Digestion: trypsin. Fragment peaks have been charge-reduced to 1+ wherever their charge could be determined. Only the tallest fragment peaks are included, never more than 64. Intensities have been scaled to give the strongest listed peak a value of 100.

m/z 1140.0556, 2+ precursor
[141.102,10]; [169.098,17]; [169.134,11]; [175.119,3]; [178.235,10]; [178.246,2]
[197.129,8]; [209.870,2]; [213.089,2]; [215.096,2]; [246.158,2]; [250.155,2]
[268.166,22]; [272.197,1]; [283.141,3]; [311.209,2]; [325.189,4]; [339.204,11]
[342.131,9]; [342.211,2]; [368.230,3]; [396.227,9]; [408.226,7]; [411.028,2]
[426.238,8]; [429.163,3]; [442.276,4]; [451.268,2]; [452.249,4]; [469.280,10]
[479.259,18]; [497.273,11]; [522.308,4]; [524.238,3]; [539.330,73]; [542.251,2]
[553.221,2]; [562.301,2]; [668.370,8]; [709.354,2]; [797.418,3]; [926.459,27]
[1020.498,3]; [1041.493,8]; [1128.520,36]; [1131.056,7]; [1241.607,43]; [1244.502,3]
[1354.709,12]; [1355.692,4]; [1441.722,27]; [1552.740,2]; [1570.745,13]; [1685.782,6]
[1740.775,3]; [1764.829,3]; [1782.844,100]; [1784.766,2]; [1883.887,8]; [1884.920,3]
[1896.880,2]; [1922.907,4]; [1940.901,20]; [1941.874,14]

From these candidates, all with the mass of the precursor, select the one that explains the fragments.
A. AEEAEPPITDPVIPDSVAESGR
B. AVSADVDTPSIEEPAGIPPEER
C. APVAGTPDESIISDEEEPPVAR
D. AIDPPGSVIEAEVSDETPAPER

Answer: C

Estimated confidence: 99%
Peak annotations: 175.119 y1; 246.158 y2; 442.276 y4; 539.330 y5; 668.370 y6; 797.418 y7; 926.459 y8; 1041.493 y9; 1128.520 y10; 1241.607 y11; 1354.709 y12; 1441.722 y13; 1570.745 y14; 1685.782 y15; 1782.844 y16; 1883.887 y17; 1940.901 y18; 169.098 b2; 268.166 b3; 339.204 b4; 396.227 b5; 497.273 b6; 709.354 b8; 1740.775 b17; 522.308 y5-NH3; 1552.740 y14-H2O; 1764.829 y16-H2O; 1922.907 y18-H2O; 250.155 b3-H2O; 479.259 b6-H2O; 1020.498 b11-H2O; 141.102 a2; 311.209 a4; 368.230 a5; 469.280 a6; 1131.056 p-H2O++; 169.134 PV-CO internal; 197.129 PV internal; 213.089 PD internal; 325.189 PVAG internal; 342.131 PDE internal; 426.238 PVAGT internal; 429.163 PDES internal; 542.251 PDESI internal